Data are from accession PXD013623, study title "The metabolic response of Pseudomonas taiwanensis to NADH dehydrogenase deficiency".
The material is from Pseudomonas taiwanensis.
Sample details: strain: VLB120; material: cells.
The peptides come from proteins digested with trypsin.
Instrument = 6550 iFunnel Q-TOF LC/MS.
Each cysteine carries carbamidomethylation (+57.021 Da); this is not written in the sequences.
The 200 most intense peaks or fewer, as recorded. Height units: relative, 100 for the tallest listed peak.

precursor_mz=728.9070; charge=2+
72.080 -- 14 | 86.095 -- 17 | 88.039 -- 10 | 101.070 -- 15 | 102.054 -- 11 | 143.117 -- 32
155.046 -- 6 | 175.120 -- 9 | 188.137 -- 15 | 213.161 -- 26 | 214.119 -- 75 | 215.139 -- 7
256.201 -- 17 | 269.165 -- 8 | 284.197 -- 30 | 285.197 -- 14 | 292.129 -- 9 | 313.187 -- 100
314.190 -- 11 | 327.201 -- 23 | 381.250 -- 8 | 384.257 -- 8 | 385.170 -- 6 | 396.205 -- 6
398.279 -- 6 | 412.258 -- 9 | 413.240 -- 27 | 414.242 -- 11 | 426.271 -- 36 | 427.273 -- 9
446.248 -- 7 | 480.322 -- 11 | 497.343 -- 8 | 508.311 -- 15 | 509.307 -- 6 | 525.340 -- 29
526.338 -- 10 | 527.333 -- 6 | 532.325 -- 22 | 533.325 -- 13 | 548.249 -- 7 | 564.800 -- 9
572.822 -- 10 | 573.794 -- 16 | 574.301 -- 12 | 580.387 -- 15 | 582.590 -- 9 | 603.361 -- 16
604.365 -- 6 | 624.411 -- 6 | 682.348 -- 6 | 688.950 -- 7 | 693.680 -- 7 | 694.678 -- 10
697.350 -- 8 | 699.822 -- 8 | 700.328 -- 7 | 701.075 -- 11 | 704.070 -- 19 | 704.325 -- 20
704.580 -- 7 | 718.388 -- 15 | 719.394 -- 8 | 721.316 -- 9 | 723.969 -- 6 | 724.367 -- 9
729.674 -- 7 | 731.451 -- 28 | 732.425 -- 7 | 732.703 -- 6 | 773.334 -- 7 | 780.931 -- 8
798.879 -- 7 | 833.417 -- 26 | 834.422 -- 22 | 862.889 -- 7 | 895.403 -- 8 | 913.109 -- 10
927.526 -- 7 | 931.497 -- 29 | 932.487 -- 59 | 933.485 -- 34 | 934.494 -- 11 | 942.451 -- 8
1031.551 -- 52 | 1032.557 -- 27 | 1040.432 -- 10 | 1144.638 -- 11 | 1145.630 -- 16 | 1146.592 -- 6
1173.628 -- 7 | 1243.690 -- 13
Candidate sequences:
1) VNVLVVDDAPFIR, 0.99
Modified residues: none
Molecular formula: C67H109N17O19
Theoretical neutral mass: 1455.8086 Da
Share of listed intensity explained: 52%
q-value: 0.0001
Measured neutral mass: 1455.799 Da
Order not fixed by the main ion series: V1-N2, P10-I12
Labelled peaks: 72.080 is Imm-V, 86.095 is Imm-L/I, 88.039 is Imm-D, 175.120 is y1, 213.161 is internal VL, 214.119 is b2, 313.187 is b3, 314.190 is b3 isotope, 327.201 is internal NVL, 398.279 is a4, 426.271 is b4, 427.273 is b4 isotope, 497.343 is a5, 508.311 is b5-NH3, 525.340 is b5, 532.325 is y4, 533.325 is y4 isotope, 572.822 is y10 2+, 603.361 is y5, 604.365 is y5 isotope, 624.411 is b6, 718.388 is y6, 719.394 is y6 isotope, 833.417 is y7, 834.422 is y7 isotope, 932.487 is y8, 933.485 is y8 isotope, 934.494 is y8 2nd isotope, 1031.551 is y9, 1032.557 is y9 isotope, 1144.638 is y10